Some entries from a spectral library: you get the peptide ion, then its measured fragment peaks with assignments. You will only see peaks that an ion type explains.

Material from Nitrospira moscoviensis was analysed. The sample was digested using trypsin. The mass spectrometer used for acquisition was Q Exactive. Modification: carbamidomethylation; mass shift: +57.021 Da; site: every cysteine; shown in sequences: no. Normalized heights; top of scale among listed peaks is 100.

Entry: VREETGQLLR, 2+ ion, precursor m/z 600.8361
<peaks>
- Mz:86.097 | rel:55.6 | label:immonium L/I
- Mz:112.087 | rel:16.4 | label:immonium R-NH3
- Mz:158.092 | rel:22.8 | label:y1-NH3
- Mz:175.118 | rel:100.0 | label:y1
- Mz:239.150 | rel:41.3 | label:b2-NH3
- Mz:687.414 | rel:22.3 | label:y6
- Mz:800.382 | rel:25.8 | label:b7
- Mz:913.467 | rel:24.4 | label:b8
- Mz:945.496 | rel:20.6 | label:y8
</peaks>
Estimated confidence: 0.99

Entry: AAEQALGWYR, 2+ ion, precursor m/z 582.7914
<peaks>
- Mz:84.045 | rel:30.5 | label:immonium E-H2O
- Mz:86.097 | rel:100.0 | label:immonium L/I
- Mz:101.071 | rel:37.0 | label:immonium Q
- Mz:102.055 | rel:26.1 | label:immonium E
- Mz:112.087 | rel:7.0 | label:immonium R-NH3
- Mz:115.086 | rel:37.3 | label:a2
- Mz:136.075 | rel:29.8 | label:immonium Y
- Mz:143.081 | rel:42.3 | label:b2
- Mz:159.091 | rel:8.3 | label:immonium W
- Mz:175.118 | rel:34.6 | label:y1
- Mz:311.133 | rel:10.9 | label:int(AEQ-H2O)
- Mz:321.154 | rel:7.2 | label:y2-NH3
- Mz:329.142 | rel:7.2 | label:int(AEQ)
- Mz:338.181 | rel:20.5 | label:y2
- Mz:400.181 | rel:9.5 | label:b4
- Mz:694.367 | rel:30.8 | label:y5
- Mz:765.402 | rel:40.8 | label:y6
</peaks>
Estimated confidence: 0.99